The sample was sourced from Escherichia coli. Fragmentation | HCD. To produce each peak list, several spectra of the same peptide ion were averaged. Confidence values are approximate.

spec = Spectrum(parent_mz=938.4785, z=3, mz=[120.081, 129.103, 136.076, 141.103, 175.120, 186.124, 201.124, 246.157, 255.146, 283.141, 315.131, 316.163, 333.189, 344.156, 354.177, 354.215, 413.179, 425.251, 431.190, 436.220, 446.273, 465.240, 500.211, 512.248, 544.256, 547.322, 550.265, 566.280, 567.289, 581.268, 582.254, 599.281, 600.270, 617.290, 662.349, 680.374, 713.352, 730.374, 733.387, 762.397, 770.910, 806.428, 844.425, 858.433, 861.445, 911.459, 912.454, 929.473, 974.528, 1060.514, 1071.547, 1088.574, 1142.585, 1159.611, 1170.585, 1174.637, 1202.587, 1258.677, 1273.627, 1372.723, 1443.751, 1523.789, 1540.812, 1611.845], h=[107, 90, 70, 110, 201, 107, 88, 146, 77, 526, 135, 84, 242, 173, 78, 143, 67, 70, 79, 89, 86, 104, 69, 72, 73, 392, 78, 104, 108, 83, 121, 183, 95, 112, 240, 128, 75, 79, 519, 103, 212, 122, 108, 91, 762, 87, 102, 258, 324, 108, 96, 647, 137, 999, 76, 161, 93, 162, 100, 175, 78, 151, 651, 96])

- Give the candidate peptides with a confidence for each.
  1) ASNASSVIQAMAAAPANVANLQADTLSAR, probability 99%

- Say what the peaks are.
  - y1, 175.12
- internal LS, 201.12
- y2, 246.16
- internal PAN, 283.14
- internal QAD, 315.13
- y3-17, 316.16
- y3, 333.19
- b4, 344.16
- internal APAN, 354.18
- b5-18, 413.18
- b5, 431.19
- y4, 446.27
- b6-18, 500.21
- y5, 547.32
- internal PANVAN, 567.29
- b7-18, 599.28
- b7-17, 600.27
- b7, 617.29
- y6, 662.35
- b8-17, 713.35
- b8, 730.37
- y7, 733.39
- y15-17^2, 762.40
- y15^2, 770.91
- y16^2, 806.43
- y8-17, 844.43
- b9, 858.43
- y8, 861.45
- b10-18, 911.46
- b10-17, 912.45
- b10, 929.47
- y9, 974.53
- b11, 1060.51
- y10-17, 1071.55
- y10, 1088.57
- y11-17, 1142.59
- y11, 1159.61
- b13, 1202.59
- y12, 1258.68
- b14, 1273.63
- y13, 1372.72
- y14, 1443.75
- y15-17, 1523.79
- y15, 1540.81
- y16, 1611.85

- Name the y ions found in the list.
  y1, y2, y3, y4, y5, y6, y7, y8, y9, y10, y11, y12, y13, y14, y15 and y16.

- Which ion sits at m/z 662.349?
  m/z 662.349: y6, the last 6 residues (DTLSAR), charge 1+.